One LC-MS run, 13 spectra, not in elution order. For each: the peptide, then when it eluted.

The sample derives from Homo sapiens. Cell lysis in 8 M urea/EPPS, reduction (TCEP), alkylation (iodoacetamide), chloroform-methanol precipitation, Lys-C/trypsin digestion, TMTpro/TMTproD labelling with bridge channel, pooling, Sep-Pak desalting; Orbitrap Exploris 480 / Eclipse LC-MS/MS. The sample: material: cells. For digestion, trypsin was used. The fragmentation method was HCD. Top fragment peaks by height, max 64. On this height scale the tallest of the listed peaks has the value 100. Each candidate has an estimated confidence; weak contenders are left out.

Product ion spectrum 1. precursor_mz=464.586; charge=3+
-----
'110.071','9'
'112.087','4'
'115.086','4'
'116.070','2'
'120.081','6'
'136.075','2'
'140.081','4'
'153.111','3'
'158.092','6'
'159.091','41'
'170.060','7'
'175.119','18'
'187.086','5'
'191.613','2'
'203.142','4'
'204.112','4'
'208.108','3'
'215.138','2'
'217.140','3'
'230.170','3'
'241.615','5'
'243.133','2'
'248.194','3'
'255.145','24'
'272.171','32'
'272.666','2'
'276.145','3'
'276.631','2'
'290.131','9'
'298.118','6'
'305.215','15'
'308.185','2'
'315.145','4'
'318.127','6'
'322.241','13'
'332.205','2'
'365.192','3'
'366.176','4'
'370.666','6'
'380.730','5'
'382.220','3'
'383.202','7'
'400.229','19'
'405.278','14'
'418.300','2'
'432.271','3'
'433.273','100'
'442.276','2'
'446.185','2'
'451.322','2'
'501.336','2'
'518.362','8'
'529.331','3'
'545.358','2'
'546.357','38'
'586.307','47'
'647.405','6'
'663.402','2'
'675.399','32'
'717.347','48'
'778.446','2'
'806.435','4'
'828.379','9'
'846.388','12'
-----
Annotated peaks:
m/z 175.119: y(1)
m/z 272.171: y(2)
m/z 400.229: y(3)
m/z 586.307: y(4)
m/z 717.347: y(5)
m/z 846.388: y(6)
m/z 433.273: b(1)
m/z 546.357: b(2)
m/z 675.399: b(3)
m/z 806.435: b(4)
m/z 158.092: y(1)-NH3
m/z 255.145: y(2)-NH3
m/z 382.220: y(3)-H2O
m/z 383.202: y(3)-NH3
m/z 828.379: y(6)-H2O
m/z 529.331: b(2)-NH3
m/z 405.278: a(1)
m/z 518.362: a(2)
m/z 647.405: a(3)
m/z 778.446: a(4)
m/z 215.138: internal LE-CO
m/z 243.133: internal LE
m/z 290.131: internal MW-CO
m/z 315.145: internal WQ
m/z 318.127: internal MW
m/z 446.185: internal MWQ
m/z 112.087: R-NH3 immonium
m/z 159.091: W immonium
m/z 305.215: whole tag
Best hit: [TMTpro]-QLEMWQPR 0.99
Recorded at 48.3 min

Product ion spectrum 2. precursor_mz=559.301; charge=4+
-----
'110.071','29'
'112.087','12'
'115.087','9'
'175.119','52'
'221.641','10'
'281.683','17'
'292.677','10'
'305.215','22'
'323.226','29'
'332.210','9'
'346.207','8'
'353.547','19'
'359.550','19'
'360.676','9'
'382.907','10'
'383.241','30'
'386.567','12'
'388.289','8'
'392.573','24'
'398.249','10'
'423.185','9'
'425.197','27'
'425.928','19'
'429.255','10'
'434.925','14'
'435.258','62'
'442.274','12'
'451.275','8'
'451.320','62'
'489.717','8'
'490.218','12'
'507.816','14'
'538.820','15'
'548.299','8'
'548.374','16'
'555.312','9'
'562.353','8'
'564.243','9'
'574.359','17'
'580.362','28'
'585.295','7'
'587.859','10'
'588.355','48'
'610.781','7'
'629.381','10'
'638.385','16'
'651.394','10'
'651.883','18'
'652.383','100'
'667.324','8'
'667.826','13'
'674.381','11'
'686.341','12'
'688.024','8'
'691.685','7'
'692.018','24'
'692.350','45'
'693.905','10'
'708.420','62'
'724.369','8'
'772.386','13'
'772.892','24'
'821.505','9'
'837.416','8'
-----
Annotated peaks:
m/z 175.119: y(1)
m/z 564.243: y(4)
m/z 360.676: y(5)++
m/z 425.197: y(6)++
m/z 489.717: y(7)++
m/z 610.781: y(9)++
m/z 667.324: y(10)++
m/z 772.386: y(12)++
m/z 281.683: b(2)++
m/z 346.207: b(3)++
m/z 451.275: b(5)++
m/z 507.816: b(6)++
m/z 674.381: b(3)-NH3
m/z 112.087: R-NH3 immonium
m/z 305.215: whole tag
m/z 772.892: y(12)++ isotope
Best hit: [TMTpro]-TREPLILEEEREMER 0.99
Recorded at 38.6 min

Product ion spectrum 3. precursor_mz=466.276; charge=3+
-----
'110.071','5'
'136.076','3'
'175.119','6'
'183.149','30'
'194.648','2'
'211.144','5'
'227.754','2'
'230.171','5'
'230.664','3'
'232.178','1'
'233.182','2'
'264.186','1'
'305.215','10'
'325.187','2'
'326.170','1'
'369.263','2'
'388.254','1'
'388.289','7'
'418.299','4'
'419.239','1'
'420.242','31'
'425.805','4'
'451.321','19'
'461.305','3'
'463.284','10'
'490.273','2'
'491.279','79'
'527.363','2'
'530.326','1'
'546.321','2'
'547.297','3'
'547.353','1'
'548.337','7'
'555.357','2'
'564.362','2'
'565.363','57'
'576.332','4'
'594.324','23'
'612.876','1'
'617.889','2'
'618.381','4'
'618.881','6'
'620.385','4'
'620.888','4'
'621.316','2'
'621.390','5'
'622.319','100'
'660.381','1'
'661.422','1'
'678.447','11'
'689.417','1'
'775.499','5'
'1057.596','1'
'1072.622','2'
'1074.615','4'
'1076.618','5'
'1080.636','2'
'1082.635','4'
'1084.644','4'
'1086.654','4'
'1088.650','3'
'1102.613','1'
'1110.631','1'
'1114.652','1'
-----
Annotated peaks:
m/z 451.321: y(1)
m/z 565.363: y(2)
m/z 678.447: y(3)
m/z 775.499: y(4)
m/z 388.254: y(4)++
m/z 420.242: b(1)
m/z 491.279: b(2)
m/z 622.319: b(3)
m/z 547.353: y(2)-H2O
m/z 548.337: y(2)-NH3
m/z 661.422: y(3)-NH3
m/z 463.284: a(2)
m/z 594.324: a(3)
m/z 183.149: internal PI-CO
m/z 211.144: internal PI
m/z 325.187: internal PIN
m/z 305.215: whole tag
Best hit: [TMTpro]-DAMPINK[TMTpro] 0.99
Recorded at 34.8 min

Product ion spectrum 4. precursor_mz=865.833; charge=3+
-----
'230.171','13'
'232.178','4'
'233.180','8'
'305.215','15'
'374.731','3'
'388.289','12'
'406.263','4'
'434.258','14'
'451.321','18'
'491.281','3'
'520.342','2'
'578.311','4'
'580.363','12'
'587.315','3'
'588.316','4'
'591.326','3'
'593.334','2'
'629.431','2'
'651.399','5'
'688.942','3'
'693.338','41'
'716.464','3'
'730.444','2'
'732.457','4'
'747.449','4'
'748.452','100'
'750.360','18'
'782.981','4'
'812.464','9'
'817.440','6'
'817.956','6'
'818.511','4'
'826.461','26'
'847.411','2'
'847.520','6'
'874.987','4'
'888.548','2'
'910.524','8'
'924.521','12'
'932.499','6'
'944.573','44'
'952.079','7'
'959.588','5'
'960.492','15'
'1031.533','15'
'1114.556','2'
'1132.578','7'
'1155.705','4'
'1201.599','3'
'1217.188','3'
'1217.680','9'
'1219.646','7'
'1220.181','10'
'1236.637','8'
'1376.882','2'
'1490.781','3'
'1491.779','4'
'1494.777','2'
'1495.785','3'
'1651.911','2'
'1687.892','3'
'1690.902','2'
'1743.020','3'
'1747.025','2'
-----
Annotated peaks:
m/z 451.321: y(1)
m/z 580.363: y(2)
m/z 651.399: y(3)
m/z 748.452: y(4)
m/z 374.731: y(4)++
m/z 847.520: y(5)
m/z 944.573: y(6)
m/z 1376.882: y(7)
m/z 688.942: y(7)++
m/z 732.457: y(8)++
m/z 782.981: y(9)++
m/z 952.079: y(13)++
m/z 434.258: b(1)
m/z 491.281: b(2)
m/z 578.311: b(3)
m/z 693.338: b(4)
m/z 750.360: b(5)
m/z 847.411: b(6)
m/z 960.492: b(7)
m/z 1031.533: b(8)
m/z 1132.578: b(9)
m/z 1651.911: b(11)
m/z 826.461: b(11)++
m/z 874.987: b(12)++
m/z 924.521: b(13)++
m/z 730.444: y(4)-H2O
m/z 1201.599: b(10)-H2O
m/z 406.263: a(1)
m/z 932.499: a(7)
m/z 520.342: internal SK[TMTpro]
m/z 629.431: internal K[TMTpro]PV
m/z 716.464: internal SK[TMTpro]PV
m/z 305.215: whole tag
Best hit: [TMTpro]-EGSDGPLATSK[TMTpro]PVPAEK[TMTpro] 0.99
Recorded at 41.1 min

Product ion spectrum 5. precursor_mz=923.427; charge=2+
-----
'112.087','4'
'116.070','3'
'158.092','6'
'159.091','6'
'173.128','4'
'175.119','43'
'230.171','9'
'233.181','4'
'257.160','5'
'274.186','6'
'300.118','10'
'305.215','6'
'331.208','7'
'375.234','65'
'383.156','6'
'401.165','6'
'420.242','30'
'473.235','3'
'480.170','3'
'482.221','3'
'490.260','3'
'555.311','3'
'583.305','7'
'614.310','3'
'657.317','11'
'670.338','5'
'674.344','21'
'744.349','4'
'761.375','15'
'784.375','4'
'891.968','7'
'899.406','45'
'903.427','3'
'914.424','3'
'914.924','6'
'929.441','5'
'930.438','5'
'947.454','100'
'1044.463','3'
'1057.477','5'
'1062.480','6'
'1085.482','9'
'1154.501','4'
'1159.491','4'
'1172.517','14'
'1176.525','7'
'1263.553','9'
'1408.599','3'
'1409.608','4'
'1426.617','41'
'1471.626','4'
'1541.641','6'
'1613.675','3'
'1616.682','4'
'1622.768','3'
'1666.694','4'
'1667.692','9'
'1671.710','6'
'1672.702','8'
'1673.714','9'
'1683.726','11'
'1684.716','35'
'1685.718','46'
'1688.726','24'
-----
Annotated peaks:
m/z 175.119: y(1)
m/z 274.186: y(2)
m/z 375.234: y(3)
m/z 490.260: y(4)
m/z 674.344: y(6)
m/z 761.375: y(7)
m/z 947.454: y(8)
m/z 1062.480: y(9)
m/z 1176.525: y(10)
m/z 1263.553: y(11)
m/z 1426.617: y(12)
m/z 420.242: b(1)
m/z 583.305: b(2)
m/z 670.338: b(3)
m/z 784.375: b(4)
m/z 899.406: b(5)
m/z 1085.482: b(6)
m/z 1172.517: b(7)
m/z 1471.626: b(10)
m/z 158.092: y(1)-NH3
m/z 257.160: y(2)-NH3
m/z 473.235: y(4)-NH3
m/z 657.317: y(6)-NH3
m/z 744.349: y(7)-NH3
m/z 929.441: y(8)-H2O
m/z 1044.463: y(9)-H2O
m/z 1159.491: y(10)-NH3
m/z 1408.599: y(12)-H2O
m/z 1154.501: b(7)-H2O
m/z 555.311: a(2)
m/z 914.424: prec-H2O++
m/z 914.924: prec-NH3++
m/z 300.118: internal PSD
m/z 401.165: internal PSDT
m/z 480.170: internal YSND
m/z 112.087: R-NH3 immonium
m/z 159.091: W immonium
m/z 305.215: whole tag
m/z 930.438: y(8)-H2O isotope
m/z 1409.608: y(12)-H2O isotope
Best hit: [TMTpro]-DYSNDWSPSDTVR 0.99
Recorded at 35.5 min

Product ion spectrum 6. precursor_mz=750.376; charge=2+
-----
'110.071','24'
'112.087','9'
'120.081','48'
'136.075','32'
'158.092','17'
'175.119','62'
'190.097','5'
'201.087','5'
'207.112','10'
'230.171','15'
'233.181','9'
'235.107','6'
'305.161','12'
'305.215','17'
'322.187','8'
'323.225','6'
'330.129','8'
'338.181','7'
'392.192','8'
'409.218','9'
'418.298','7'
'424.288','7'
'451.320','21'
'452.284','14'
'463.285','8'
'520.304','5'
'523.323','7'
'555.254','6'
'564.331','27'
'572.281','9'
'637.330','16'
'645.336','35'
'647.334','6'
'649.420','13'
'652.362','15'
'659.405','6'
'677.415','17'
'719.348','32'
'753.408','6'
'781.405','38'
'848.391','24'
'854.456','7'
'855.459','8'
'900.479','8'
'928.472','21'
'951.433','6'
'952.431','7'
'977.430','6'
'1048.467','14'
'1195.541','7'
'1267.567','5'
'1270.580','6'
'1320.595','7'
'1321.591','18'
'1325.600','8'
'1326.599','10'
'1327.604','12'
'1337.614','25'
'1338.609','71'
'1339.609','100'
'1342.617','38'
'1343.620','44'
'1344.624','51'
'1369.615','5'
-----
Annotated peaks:
m/z 175.119: y(1)
m/z 322.187: y(2)
m/z 409.218: y(3)
m/z 572.281: y(4)
m/z 719.348: y(5)
m/z 848.391: y(6)
m/z 977.430: y(7)
m/z 1048.467: y(8)
m/z 452.284: b(1)
m/z 523.323: b(2)
m/z 652.362: b(3)
m/z 781.405: b(4)
m/z 928.472: b(5)
m/z 158.092: y(1)-NH3
m/z 305.161: y(2)-NH3
m/z 392.192: y(3)-NH3
m/z 555.254: y(4)-NH3
m/z 424.288: a(1)
m/z 753.408: a(4)
m/z 900.479: a(5)
m/z 330.129: internal AEE
m/z 112.087: R-NH3 immonium
m/z 120.081: F immonium
m/z 136.075: Y immonium
m/z 305.215: whole tag
Best hit: [TMTpro]-FAEEFYSFR 0.99
Recorded at 69.8 min

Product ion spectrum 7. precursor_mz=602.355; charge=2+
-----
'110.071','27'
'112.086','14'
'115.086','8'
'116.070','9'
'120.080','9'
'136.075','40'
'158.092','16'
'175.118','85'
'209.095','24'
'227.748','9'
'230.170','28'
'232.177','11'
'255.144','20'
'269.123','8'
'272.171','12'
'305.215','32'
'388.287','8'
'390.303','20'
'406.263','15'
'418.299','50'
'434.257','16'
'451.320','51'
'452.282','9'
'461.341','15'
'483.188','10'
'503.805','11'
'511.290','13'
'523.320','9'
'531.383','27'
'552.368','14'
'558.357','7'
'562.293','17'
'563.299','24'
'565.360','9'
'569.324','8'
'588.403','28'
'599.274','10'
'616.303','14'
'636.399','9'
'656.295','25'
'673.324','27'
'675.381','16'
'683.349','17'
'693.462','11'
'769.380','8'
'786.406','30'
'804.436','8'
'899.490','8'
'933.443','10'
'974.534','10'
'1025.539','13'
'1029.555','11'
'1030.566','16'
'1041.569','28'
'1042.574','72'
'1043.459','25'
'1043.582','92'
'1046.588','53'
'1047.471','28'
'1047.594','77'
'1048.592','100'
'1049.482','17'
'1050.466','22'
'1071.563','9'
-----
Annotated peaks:
m/z 175.118: y(1)
m/z 616.303: y(5)
m/z 673.324: y(6)
m/z 786.406: y(7)
m/z 418.299: b(1)
m/z 531.383: b(2)
m/z 588.403: b(3)
m/z 158.092: y(1)-NH3
m/z 599.274: y(5)-NH3
m/z 656.295: y(6)-NH3
m/z 769.380: y(7)-NH3
m/z 390.303: a(1)
m/z 112.086: R-NH3 immonium
m/z 305.215: whole tag
Best hit: [TMTpro]-LLGPSQER 0.90
Recorded at 27.4 min

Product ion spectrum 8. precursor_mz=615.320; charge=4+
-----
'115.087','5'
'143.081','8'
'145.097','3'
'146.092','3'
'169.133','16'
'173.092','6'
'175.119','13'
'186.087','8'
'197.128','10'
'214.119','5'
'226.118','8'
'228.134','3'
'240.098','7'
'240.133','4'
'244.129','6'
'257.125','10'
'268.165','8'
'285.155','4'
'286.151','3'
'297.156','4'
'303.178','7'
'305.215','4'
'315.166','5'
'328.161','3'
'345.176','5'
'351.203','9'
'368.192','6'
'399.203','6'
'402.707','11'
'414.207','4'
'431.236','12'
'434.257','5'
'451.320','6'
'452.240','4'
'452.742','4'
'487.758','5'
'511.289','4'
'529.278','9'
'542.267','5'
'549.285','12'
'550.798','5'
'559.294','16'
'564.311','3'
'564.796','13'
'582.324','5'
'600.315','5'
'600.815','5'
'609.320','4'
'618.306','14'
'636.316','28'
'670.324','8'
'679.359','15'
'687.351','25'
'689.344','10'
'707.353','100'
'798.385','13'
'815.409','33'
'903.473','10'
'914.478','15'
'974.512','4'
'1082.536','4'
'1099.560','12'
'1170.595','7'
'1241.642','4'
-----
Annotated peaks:
m/z 175.119: y(1)
m/z 303.178: y(2)
m/z 431.236: y(3)
m/z 559.294: y(4)
m/z 687.351: y(5)
m/z 815.409: y(6)
m/z 914.478: y(7)
m/z 1099.560: y(9)
m/z 1170.595: y(10)
m/z 1241.642: y(11)
m/z 434.257: b(1)
m/z 549.285: b(2)
m/z 636.316: b(3)
m/z 707.353: b(4)
m/z 903.473: b(6)
m/z 974.512: b(7)
m/z 286.151: y(2)-NH3
m/z 414.207: y(3)-NH3
m/z 542.267: y(4)-NH3
m/z 670.324: y(5)-NH3
m/z 798.385: y(6)-NH3
m/z 1082.536: y(9)-NH3
m/z 618.306: b(3)-H2O
m/z 689.344: b(4)-H2O
m/z 679.359: a(4)
m/z 115.087: internal AA-CO
m/z 143.081: internal AA
m/z 145.097: internal AT-CO
m/z 169.133: internal PV-CO
m/z 173.092: internal AT
m/z 186.087: internal GQ
m/z 197.128: internal PV
m/z 214.119: internal AAA
m/z 226.118: internal ATA-H2O
m/z 228.134: internal QV
m/z 244.129: internal ATA
m/z 257.125: internal QQ
m/z 268.165: internal APV
m/z 285.155: internal GQV
m/z 315.166: internal ATAA
m/z 328.161: internal AAGQ
m/z 511.289: internal PVATAA
m/z 305.215: whole tag
Best hit: [TMTpro]-EDSAPVATAAAAGQVQQQQQR 0.99
Recorded at 25.6 min

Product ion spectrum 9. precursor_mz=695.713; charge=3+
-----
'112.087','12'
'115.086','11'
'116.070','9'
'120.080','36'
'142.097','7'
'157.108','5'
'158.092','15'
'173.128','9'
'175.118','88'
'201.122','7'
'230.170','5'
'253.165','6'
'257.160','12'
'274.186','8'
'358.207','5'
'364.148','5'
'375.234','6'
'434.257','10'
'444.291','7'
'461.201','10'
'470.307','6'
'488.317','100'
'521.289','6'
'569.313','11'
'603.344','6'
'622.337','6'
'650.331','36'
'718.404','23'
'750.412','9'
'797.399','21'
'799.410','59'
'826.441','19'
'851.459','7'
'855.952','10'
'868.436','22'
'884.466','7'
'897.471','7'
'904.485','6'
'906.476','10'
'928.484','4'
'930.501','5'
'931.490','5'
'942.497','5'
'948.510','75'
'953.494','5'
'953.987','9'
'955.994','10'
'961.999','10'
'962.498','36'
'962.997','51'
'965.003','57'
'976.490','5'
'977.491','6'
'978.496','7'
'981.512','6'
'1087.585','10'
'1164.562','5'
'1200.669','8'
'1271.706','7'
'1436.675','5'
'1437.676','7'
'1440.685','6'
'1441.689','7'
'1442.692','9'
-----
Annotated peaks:
m/z 175.118: y(1)
m/z 274.186: y(2)
m/z 375.234: y(3)
m/z 488.317: y(4)
m/z 603.344: y(5)
m/z 750.412: y(6)
m/z 851.459: y(7)
m/z 948.510: y(8)
m/z 718.404: y(12)++
m/z 826.441: y(14)++
m/z 434.257: b(1)
m/z 521.289: b(2)
m/z 650.331: b(3)
m/z 797.399: b(4)
m/z 868.436: b(5)
m/z 981.512: b(6)
m/z 569.313: b(7)++
m/z 799.410: b(11)++
m/z 855.952: b(12)++
m/z 906.476: b(13)++
m/z 157.108: y(1)-H2O
m/z 158.092: y(1)-NH3
m/z 257.160: y(2)-NH3
m/z 358.207: y(3)-NH3
m/z 470.307: y(4)-H2O
m/z 930.501: y(8)-H2O
m/z 931.490: y(8)-NH3
m/z 1087.585: y(9)-NH3
m/z 1200.669: y(10)-NH3
m/z 1271.706: y(11)-NH3
m/z 897.471: b(13)-H2O++
m/z 622.337: a(3)
m/z 173.128: internal TV-CO
m/z 201.122: internal TV
m/z 364.148: internal SEF
m/z 461.201: internal PTFD
m/z 112.087: R-NH3 immonium
m/z 120.080: F immonium
Best hit: [TMTpro]-ESEFALRPTFDLTVR 0.99
Recorded at 70.6 min

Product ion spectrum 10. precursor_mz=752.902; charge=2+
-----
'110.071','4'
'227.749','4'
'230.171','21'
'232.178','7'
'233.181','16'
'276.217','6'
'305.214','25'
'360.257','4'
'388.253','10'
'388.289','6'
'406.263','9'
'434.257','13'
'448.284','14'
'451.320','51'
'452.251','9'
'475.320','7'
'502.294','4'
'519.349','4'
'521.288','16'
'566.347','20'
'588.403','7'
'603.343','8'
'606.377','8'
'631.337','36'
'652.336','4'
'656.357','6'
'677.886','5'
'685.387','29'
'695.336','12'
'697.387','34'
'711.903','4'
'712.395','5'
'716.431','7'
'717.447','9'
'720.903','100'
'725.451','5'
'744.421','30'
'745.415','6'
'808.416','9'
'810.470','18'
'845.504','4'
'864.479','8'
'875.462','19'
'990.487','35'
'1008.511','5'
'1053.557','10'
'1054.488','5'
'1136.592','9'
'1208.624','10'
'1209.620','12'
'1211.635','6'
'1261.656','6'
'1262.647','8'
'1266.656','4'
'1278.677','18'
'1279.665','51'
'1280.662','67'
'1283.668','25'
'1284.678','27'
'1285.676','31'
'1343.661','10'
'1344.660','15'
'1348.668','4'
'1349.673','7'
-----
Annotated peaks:
m/z 451.320: y(1)
m/z 566.347: y(2)
m/z 697.387: y(3)
m/z 810.470: y(4)
m/z 1053.557: y(6)
m/z 452.251: b(1)
m/z 695.336: b(3)
m/z 808.416: b(4)
m/z 1054.488: b(6)
m/z 502.294: b(2)-CH4SO
m/z 631.337: b(3)-CH4SO
m/z 744.421: b(4)-CH4SO
m/z 875.462: b(5)-CH4SO
m/z 990.487: b(6)-CH4SO
m/z 720.903: prec-CH4SO++
m/z 305.214: whole tag
Best hit: [TMTpro]-M[Oxidation]NEIMDK[TMTpro] 0.99
Recorded at 29.2 min

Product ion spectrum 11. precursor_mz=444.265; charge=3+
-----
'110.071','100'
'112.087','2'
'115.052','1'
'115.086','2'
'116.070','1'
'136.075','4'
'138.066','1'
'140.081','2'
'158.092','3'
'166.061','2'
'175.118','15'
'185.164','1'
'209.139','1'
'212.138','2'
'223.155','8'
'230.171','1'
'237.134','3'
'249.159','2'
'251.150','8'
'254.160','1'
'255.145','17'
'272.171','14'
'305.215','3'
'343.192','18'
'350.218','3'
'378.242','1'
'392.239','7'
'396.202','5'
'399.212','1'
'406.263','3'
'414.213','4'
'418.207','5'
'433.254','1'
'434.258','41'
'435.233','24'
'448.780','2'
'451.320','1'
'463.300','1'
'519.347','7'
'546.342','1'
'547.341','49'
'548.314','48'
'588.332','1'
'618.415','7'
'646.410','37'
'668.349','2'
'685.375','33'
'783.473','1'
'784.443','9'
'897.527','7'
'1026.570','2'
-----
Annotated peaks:
m/z 175.118: y(1)
m/z 272.171: y(2)
m/z 435.233: y(3)
m/z 548.314: y(4)
m/z 685.375: y(5)
m/z 343.192: y(5)++
m/z 784.443: y(6)
m/z 897.527: y(7)
m/z 434.258: b(1)
m/z 547.341: b(2)
m/z 646.410: b(3)
m/z 783.473: b(4)
m/z 392.239: b(4)++
m/z 448.780: b(5)++
m/z 158.092: y(1)-NH3
m/z 254.160: y(2)-H2O
m/z 255.145: y(2)-NH3
m/z 418.207: y(3)-NH3
m/z 668.349: y(5)-NH3
m/z 406.263: a(1)
m/z 519.347: a(2)
m/z 618.415: a(3)
m/z 209.139: internal VH-CO
m/z 223.155: internal HL-CO
m/z 237.134: internal VH
m/z 251.150: internal HL
m/z 350.218: internal LVH
m/z 414.213: internal HLY
m/z 463.300: internal LVHL
m/z 110.071: H immonium
m/z 112.087: R-NH3 immonium
m/z 136.075: Y immonium
m/z 305.215: whole tag
Best hit: [TMTpro]-ELVHLYPR 0.99
Recorded at 37.6 min

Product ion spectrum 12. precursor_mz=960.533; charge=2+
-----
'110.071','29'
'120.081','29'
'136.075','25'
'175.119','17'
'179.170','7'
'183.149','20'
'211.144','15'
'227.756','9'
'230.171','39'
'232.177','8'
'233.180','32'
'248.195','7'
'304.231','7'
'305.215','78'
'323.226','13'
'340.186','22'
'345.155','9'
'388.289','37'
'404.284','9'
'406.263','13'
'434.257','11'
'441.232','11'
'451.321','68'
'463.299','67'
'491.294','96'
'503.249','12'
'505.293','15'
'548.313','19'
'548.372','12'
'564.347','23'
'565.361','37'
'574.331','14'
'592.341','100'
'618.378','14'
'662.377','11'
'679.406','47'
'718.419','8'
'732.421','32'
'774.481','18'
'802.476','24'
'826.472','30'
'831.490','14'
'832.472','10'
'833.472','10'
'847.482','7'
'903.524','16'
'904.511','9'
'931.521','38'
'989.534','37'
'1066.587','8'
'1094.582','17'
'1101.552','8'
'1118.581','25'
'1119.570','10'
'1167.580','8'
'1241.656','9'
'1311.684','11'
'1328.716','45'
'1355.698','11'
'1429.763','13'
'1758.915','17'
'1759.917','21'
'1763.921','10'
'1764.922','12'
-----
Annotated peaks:
m/z 451.321: y(1)
m/z 565.361: y(2)
m/z 679.406: y(3)
m/z 826.472: y(4)
m/z 989.534: y(5)
m/z 1118.581: y(6)
m/z 1328.716: y(8)
m/z 1429.763: y(9)
m/z 491.294: b(1)
m/z 592.341: b(2)
m/z 802.476: b(4)
m/z 931.521: b(5)
m/z 1094.582: b(6)
m/z 1241.656: b(7)
m/z 1355.698: b(8)
m/z 662.377: y(3)-NH3
m/z 1101.552: y(6)-NH3
m/z 1311.684: y(8)-NH3
m/z 574.331: b(2)-H2O
m/z 463.299: a(1)
m/z 564.347: a(2)
m/z 774.481: a(4)
m/z 903.524: a(5)
m/z 1066.587: a(6)
m/z 183.149: internal PI-CO
m/z 211.144: internal PI
m/z 340.186: internal PIE
m/z 441.232: internal TPIE
m/z 503.249: internal PIEY
m/z 120.081: F immonium
m/z 136.075: Y immonium
m/z 305.215: whole tag
Best hit: [TMTpro]-WTPIEYFNNK[TMTpro] 0.99
Recorded at 82.1 min

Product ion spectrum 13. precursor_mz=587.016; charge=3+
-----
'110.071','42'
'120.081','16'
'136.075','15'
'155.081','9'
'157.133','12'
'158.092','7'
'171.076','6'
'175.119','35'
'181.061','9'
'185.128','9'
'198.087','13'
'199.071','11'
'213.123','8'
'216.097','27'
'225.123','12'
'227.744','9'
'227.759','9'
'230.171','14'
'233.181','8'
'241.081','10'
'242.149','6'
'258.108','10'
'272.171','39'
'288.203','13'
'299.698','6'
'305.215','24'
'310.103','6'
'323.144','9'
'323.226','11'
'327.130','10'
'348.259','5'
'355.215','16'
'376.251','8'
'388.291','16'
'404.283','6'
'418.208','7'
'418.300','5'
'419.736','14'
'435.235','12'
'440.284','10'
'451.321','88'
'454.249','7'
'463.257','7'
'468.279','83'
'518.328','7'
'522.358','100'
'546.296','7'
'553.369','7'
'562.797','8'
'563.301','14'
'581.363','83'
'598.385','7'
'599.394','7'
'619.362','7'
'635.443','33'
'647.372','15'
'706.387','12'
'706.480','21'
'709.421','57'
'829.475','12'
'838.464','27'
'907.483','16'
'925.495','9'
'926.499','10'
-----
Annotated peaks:
m/z 451.321: y(1)
m/z 522.358: y(2)
m/z 635.443: y(3)
m/z 706.480: y(4)
m/z 468.279: b(1)
m/z 581.363: b(2)
m/z 709.421: b(3)
m/z 838.464: b(4)
m/z 925.495: b(5)
m/z 907.483: b(5)-H2O
m/z 440.284: a(1)
m/z 553.369: a(2)
m/z 157.133: internal AL-CO
m/z 185.128: internal AL
m/z 198.087: internal SQ-H2O
m/z 216.097: internal SQ
m/z 242.149: internal IQ
m/z 258.108: internal QE
m/z 136.075: Y immonium
m/z 305.215: whole tag
m/z 926.499: b(5) isotope
Best hit: [TMTpro]-YIQESQALAK[TMTpro] 0.99
Recorded at 44.1 min